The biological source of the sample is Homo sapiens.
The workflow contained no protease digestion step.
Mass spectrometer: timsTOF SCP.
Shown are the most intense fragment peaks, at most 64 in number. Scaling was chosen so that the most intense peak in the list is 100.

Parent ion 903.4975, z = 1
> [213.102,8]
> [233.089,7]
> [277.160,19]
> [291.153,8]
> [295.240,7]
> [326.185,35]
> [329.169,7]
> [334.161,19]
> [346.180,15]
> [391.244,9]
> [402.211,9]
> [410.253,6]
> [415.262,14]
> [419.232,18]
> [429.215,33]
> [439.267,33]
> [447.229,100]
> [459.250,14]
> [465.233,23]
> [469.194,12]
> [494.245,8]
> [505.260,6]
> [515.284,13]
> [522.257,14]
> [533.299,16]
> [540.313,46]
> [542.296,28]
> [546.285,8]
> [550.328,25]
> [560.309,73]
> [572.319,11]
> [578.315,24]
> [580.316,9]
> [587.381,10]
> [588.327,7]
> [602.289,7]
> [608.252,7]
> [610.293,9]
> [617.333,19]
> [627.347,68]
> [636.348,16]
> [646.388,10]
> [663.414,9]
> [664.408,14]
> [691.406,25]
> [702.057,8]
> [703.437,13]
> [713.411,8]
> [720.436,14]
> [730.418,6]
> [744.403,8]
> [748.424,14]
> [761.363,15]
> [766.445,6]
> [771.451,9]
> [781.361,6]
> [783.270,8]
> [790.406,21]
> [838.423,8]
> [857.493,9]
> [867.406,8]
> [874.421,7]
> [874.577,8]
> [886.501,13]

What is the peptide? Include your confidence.
LYSTILGH (prob. 0.99)

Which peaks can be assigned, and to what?
213.102: y2
326.185: y3
439.267: y4
540.313: y5
627.347: y6
790.406: y7
277.160: b2
465.233: b4
578.315: b5
691.406: b6
748.424: b7
447.229: b4-H2O
560.309: b5-H2O
730.418: b7-H2O
550.328: a5
663.414: a6
720.436: a7
415.262: internal STIL

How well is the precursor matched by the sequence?
The calculated value is m/z 903.4934, and the resulting error is +4.5 ppm.